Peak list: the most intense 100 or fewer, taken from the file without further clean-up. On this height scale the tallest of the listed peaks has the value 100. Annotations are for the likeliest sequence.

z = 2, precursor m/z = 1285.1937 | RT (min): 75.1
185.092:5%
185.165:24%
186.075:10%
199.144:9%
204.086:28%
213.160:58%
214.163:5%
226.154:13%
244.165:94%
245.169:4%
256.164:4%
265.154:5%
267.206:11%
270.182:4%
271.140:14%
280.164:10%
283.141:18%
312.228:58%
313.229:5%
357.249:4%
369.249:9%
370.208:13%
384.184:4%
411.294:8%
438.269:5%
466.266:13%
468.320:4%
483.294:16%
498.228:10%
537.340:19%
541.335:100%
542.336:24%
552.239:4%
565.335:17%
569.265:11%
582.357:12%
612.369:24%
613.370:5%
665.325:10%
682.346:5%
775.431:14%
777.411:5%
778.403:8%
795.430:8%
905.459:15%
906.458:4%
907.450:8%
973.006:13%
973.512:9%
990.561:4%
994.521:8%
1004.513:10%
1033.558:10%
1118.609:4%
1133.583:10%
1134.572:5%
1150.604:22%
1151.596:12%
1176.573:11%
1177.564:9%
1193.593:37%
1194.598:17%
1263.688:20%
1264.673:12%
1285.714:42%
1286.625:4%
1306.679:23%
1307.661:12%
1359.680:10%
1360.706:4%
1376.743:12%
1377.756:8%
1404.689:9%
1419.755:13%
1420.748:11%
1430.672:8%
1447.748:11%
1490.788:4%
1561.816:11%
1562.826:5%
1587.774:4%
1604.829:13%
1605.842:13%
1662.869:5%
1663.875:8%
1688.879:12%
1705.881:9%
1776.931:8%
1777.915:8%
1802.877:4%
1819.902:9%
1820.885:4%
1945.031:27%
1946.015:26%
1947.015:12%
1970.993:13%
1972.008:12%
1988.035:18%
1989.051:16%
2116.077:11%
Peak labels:
185.092: int. PS
185.165: a2
199.144: int. VV
213.160: b2
214.163: b2+i
226.154: y2-H2O
244.165: y2
245.169: y2+i
256.164: int. VVG
271.140: int. VGN
283.141: int. NPA
312.228: b3
313.229: b3+i
357.249: y3
369.249: int. IVVG
370.208: int. VVGN
384.184: int. PANT
411.294: b4
468.320: b5
498.228: int. PANTN
541.335: y5
542.336: y5+i
565.335: b6-NH3
569.265: int. PANTNA
582.357: b6
612.369: y6
613.370: y6+i
775.431: y7
994.521: y18^2
1033.558: y9
1133.583: b12-NH3
1150.604: b12
1176.573: y10-NH3
1193.593: y10
1194.598: y10+i
1263.688: b13
1306.679: y11
1419.755: y12
1420.748: y12+i
1490.788: y13
1604.829: y14
1605.842: y14+i
1688.879: y15-NH3
1705.881: y15
1776.931: b17-H2O
1802.877: y16-NH3
1819.902: y16
1970.993: y18-NH3
1972.008: y18-NH3+i
1988.035: y18
1989.051: y18+i
Possible sequences:
1) VIVVGNPANTNALIC[+57.0215]SK[+43.0058]YAPSIPK (probable, 90%)
Modified residues: carbamidomethylation on C15 and carbamylation on K17; Molecular formula: C114H189N31O34S; Backbone bonds with an ion: 18 of 23; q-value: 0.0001; Observed mass: 2568.373 Da; Order not shown by the fragments: V1-I2, P7-A8, S16-K17, P20-S21, P23-K24

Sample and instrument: Sample organism: Dreissena polymorpha. Digestion: trypsin. Instrument for these spectra: Q Exactive.